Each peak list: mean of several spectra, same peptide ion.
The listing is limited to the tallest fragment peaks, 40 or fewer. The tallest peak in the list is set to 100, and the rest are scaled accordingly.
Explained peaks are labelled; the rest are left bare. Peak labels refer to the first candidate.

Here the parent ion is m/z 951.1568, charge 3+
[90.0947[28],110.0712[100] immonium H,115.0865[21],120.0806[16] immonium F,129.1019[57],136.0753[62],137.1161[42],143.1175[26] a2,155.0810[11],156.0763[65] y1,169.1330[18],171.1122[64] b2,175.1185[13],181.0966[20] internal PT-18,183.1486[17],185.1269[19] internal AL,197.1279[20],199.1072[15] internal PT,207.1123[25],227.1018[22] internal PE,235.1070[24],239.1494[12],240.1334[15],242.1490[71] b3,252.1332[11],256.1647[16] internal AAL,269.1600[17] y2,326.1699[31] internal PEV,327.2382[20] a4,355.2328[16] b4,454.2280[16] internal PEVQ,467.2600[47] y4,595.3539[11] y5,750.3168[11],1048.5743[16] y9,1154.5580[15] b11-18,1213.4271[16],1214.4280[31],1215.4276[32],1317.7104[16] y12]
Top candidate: VAALLCHDTFTHPQPTAPEVQKPTLH, probability 90%
Chemical formula: C128H199N35O37S
Calculated monoisotopic mass: 2850.4487 Da
Backbone bonds with an ion: 9 of 25
Species: Escherichia coli

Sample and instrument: Source organism: Escherichia coli. Note that fragmentation was by HCD.